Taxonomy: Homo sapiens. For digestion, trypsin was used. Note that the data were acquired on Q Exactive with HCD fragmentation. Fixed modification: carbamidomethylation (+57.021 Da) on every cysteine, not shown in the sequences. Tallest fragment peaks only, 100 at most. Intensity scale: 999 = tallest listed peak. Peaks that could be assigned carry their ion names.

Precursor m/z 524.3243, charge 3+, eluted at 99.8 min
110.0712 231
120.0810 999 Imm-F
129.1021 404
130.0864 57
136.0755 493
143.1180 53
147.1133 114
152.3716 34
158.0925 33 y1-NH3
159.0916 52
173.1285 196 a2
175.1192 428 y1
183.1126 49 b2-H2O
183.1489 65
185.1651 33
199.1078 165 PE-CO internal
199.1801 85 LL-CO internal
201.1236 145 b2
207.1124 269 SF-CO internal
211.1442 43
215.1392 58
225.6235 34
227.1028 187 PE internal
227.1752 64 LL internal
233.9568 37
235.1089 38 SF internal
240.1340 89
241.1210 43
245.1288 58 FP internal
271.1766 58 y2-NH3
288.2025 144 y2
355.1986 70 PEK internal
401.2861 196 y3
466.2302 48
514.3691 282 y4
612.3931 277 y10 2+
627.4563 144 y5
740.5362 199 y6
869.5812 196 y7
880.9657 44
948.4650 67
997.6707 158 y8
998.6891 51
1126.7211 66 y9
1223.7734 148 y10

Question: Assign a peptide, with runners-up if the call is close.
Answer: ISFPEKELLLLIR, 99%

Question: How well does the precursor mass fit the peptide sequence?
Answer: The theoretical m/z is 524.3237, which gives an error of +1.1 ppm.

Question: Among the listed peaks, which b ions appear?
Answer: b2.

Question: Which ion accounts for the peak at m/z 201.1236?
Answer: What appears at m/z 201.1236 is b2, namely the first 2 residues (IS), charge 1+.